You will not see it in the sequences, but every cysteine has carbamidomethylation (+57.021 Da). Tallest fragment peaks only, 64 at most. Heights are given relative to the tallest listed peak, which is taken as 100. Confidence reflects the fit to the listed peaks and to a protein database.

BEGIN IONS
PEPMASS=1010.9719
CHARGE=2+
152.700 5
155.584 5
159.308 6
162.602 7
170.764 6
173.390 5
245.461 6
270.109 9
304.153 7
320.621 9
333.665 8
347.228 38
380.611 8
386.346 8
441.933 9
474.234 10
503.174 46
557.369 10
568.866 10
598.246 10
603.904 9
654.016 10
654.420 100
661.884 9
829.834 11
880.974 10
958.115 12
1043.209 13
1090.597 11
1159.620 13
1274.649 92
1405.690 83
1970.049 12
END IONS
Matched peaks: 347.23: y3+ | 557.37: y5+ | 654.42: y6+ | 1159.62: y11+ | 1274.65: y12+ | 1405.69: y13+ | 503.17: b6+ | 598.25: b7-H2O+
Peptide candidates:
1. AGSDGDIMDSSTETPPISIK, 90%
Modifications: none | Molecular formula: C83H137N21O35S | Monoisotopic mass: 2019.9307 Da | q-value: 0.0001 | Protein: Capping protein, Arp2/3 and myosin-I linker protein 2 (Carmil2, Q3V3V9) | Precursor neutral mass: 2019.929 Da | Residues whose order the peaks leave open: A1-D6, S10-T14, P16-I17, S18-K20

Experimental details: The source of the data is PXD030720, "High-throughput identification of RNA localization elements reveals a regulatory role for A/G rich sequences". Source species: Mus musculus. Protein digestion was performed with trypsin. The measurements were made on Q Exactive HF. Peaks come from MaxQuant's processed lists, in which most multiply charged fragments are given as 1+.